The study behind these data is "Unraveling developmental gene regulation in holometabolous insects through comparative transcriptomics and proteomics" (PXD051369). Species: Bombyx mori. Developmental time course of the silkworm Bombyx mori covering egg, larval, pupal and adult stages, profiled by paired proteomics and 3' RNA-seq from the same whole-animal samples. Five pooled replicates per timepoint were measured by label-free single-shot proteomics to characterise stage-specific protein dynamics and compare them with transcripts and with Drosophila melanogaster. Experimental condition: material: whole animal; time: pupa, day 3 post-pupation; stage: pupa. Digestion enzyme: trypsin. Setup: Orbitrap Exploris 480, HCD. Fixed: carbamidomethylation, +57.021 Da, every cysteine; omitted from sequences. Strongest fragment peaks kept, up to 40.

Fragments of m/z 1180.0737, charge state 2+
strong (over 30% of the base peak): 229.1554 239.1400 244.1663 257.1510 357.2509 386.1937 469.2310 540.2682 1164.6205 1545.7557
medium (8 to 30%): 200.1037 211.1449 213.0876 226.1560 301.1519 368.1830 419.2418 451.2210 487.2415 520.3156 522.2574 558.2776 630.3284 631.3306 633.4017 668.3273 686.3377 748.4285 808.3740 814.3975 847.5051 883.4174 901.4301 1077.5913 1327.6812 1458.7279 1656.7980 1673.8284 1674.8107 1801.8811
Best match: [Acetyl]-TLETAQQSMYSTEVDLYLPK 0.90
Modified residues: acetylation on the N-terminus
Matched intensity: 88%
Cleavages seen: 16 of 19
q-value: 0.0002
Residues whose order the peaks leave open: T1-L2, T12-E13, P19-K20
What each peak is: 244.1663: y2, 229.1554: a2, 239.1400: b2-H2O, 540.2682: b5-H2O, 469.2310: b4-H2O, 357.2509: y3, 386.1937: b3, 257.1510: b2, 1545.7557: y13, 1164.6205: y10, 1327.6812: y11, 211.1449: internal-LP, 487.2415: b4, 558.2776: b5, 520.3156: y4, 633.4017: y5, 748.4285: y6, 1458.7279: y12, 1673.8284: y14, 883.4174: b8-H2O, 814.3975: b7, 368.1830: b3-H2O, 901.4301: b8, 1077.5913: y9, 686.3377: b6, 226.1560: y2-H2O, 301.1519: internal-TAQ, 1656.7980: y14-NH3, 847.5051: y7, 1801.8811: y15, 668.3273: b6-H2O, 200.1037: internal-AQ